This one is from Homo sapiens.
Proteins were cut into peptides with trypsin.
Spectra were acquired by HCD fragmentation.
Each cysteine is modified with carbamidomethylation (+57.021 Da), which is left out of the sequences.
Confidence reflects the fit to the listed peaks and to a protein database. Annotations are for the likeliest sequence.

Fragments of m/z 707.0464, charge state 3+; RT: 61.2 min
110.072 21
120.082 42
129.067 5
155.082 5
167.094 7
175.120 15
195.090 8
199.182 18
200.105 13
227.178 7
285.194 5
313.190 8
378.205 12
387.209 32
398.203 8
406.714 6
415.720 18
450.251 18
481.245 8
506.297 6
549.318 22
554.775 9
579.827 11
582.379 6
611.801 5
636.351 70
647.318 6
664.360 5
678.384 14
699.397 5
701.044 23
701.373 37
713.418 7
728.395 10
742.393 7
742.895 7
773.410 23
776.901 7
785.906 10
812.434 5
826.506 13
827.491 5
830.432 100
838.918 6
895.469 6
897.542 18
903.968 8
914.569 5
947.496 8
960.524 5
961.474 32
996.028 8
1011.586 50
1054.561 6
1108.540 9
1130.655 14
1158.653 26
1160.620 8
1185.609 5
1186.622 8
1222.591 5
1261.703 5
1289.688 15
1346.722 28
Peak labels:
mz,ion
175.120,y1 +R
450.251,y3 +FQ
549.318,y4 +V
636.351,y5 +S
773.410,y6 +H
387.209,y6²⁺
830.432,y7 +G
415.720,y7²⁺
961.474,y8 +M
481.245,y8²⁺
1108.540,y9 +F
554.775,y9²⁺
1222.591,y10 +N
611.801,y10²⁺
647.318,y11²⁺ +A
903.968,y15²⁺
960.524,y16²⁺ +L
996.028,y17²⁺ +A
664.360,y17³⁺
129.067,b2 +GA
200.105,b3 +A
313.190,b4 +L
582.379,b6 +IR
713.418,b7 +M
826.506,b8 +L
897.542,b9 +A
1011.586,b10 +N
506.297,b10²⁺
1158.653,b11 +F
579.827,b11²⁺
1289.688,b12 +M
1346.722,b13 +G
742.393,b14²⁺ +H
785.906,b15²⁺ +S
378.205,y6-H2O²⁺
406.714,y7-H2O²⁺
838.918,y14-NH3²⁺
895.469,y15-NH3²⁺
776.901,b15-H2O²⁺
285.194,a4
1130.655,a11
1261.703,a12
701.044,precursor-H2O³⁺
701.373,precursor-NH3³⁺
167.094,int. GH-CO
195.090,int. GH
199.182,int. LI-CO
227.178,int. LI
110.072,immonium H
120.082,immonium F
742.895,b14²⁺ M+1
Candidate sequences:
* GAALIRMLANFMGHSVFQR (99%)
Molecular formula: C94H151N29O23S2
Theoretical neutral mass: 2118.0979 Da
Error: +9.2 ppm
Matched intensity: 90%
Bonds covered: 15 of 18
Protein match: Thyrotropin-releasing hormone-degrading ectoenzyme (TRHDE, Q9UKU6)
Location: 575-593
Precursor neutral mass: 2118.117 Da
Order not fixed by the main ion series: G1-A2, I5-R6, F17-Q18